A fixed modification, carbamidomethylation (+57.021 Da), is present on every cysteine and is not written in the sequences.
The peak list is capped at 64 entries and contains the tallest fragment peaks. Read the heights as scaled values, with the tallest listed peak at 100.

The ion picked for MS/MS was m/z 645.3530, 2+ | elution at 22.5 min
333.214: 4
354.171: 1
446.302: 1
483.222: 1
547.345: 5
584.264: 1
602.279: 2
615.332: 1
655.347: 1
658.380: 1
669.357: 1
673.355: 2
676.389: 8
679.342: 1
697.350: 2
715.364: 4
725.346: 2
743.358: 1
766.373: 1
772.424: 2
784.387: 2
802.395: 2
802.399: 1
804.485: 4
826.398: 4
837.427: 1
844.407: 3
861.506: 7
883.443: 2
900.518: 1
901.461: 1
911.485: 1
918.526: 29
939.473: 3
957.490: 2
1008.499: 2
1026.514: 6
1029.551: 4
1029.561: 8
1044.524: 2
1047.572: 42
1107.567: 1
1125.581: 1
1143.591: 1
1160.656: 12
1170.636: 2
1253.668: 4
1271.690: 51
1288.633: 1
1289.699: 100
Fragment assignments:
1289.699	precursor
1047.572	y10
918.526	y9
1160.656	y11
676.389	y6
1029.561	y10-H2O
861.506	y8
1026.514	b10-H2O
547.345	y5
826.398	b8-H2O
333.214	y3
804.485	y7
715.364	a7
844.407	b8
939.473	b9-H2O
725.346	b7-H2O
1044.524	b10
957.490	b9
1125.581	b11-H2O
900.518	y9-H2O
446.302	y4
743.358	b7
658.380	y6-H2O
1143.591	b11
Leading candidate: EIEGGKETISVK
ID confidence: 99%
Mods: none | Formula: C55H96N14O21 | Explained intensity: 73% | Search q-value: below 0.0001 | Species: Chryseobacterium nematophagum | Order not fixed by the main ion series: none

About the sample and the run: Species sampled: Chryseobacterium nematophagum. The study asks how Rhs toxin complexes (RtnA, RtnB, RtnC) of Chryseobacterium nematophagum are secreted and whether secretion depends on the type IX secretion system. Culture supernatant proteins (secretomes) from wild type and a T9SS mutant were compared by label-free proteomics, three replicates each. The sample: material: culture supernatant (secreted proteins); time: overnight culture; extract: TCA precipitation. The peptides result from digestion with trypsin. The instrument used was timsTOF HT.